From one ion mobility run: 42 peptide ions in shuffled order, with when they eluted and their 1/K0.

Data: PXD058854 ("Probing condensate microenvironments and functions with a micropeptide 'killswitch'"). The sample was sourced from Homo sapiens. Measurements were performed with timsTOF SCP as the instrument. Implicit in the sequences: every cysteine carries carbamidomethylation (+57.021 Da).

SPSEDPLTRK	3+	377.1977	14.0	0.698
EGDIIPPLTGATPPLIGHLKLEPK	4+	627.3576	51.2	0.904
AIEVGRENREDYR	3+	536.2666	13.9	0.810
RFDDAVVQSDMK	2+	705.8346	22.8	0.987
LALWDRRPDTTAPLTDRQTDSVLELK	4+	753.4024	41.3	1.026
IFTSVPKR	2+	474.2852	17.3	0.848
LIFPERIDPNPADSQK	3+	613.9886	36.8	0.888
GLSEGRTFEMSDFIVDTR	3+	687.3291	43.8	0.887
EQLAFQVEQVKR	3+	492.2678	28.6	0.796
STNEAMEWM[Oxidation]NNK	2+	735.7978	20.8	0.962
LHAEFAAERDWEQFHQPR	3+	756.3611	31.4	0.991
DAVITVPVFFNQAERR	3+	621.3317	47.7	0.916
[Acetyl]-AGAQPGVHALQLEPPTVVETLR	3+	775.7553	49.4	1.051
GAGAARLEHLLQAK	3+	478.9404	28.3	0.786
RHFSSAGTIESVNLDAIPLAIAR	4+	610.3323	47.3	0.888
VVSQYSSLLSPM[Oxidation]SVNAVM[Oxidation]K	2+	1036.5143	49.5	1.195
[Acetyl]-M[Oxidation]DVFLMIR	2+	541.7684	55.4	0.885
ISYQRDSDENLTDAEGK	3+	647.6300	18.7	0.848
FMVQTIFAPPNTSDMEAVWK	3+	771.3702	58.0	0.926
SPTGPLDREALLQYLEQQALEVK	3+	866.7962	55.6	1.131
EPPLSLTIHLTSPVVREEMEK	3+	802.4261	44.2	1.050
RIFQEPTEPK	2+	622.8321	18.9	0.937
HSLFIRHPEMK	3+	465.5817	18.1	0.787
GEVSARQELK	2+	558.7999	12.2	0.880
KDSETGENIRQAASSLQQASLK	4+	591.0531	30.2	0.845
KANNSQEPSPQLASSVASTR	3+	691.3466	21.7	0.880
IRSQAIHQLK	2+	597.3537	12.5	0.921
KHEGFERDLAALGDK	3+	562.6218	24.4	0.847
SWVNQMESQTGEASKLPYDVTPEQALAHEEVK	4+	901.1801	44.1	1.086
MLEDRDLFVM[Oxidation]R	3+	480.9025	31.9	0.722
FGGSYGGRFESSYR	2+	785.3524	23.5	1.054
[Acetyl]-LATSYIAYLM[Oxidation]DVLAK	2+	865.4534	22.4	1.130
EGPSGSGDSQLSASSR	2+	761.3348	13.4	0.977
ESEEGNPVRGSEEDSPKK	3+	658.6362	11.4	0.858
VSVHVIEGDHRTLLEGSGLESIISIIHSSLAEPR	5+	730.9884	60.8	1.015
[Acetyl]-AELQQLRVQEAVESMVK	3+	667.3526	51.6	0.892
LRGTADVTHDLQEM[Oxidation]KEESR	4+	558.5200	27.5	0.829
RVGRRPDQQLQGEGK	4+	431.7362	11.2	0.762
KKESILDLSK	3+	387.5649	21.5	0.718
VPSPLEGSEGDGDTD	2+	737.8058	25.4	0.970
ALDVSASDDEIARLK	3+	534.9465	32.4	0.828
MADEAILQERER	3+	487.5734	22.0	0.802